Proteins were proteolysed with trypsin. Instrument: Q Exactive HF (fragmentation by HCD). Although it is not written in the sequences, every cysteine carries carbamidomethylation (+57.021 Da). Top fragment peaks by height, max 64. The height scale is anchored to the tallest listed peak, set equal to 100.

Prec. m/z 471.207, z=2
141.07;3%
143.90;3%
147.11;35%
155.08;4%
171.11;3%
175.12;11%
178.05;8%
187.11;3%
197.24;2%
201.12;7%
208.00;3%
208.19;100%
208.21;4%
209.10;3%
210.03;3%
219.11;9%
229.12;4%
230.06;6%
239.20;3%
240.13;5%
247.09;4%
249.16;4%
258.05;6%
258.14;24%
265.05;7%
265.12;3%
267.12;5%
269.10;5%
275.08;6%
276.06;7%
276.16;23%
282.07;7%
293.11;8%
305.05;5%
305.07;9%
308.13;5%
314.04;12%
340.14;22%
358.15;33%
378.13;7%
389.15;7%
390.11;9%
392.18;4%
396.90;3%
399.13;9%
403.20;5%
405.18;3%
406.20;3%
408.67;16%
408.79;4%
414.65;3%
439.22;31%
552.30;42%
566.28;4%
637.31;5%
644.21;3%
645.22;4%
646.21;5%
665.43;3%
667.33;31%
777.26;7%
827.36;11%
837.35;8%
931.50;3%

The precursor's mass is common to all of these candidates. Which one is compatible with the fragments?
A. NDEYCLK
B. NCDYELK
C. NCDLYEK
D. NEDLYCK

Final answer: C, NCDLYEK.

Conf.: 99%
Fragment ions: 147.11: y1+ | 247.09: a2+ | 258.05: b2-NH3+ | 258.14: y2-H2O+ | 275.08: b2+ | 276.16: y2+ | 389.15: internal CDL | 390.11: b3+ | 392.18: internal DLY | 405.18: y6-H2O++ | 406.20: internal LYE | 439.22: y3+ | 552.30: y4+ | 667.33: y5+ | 827.36: y6+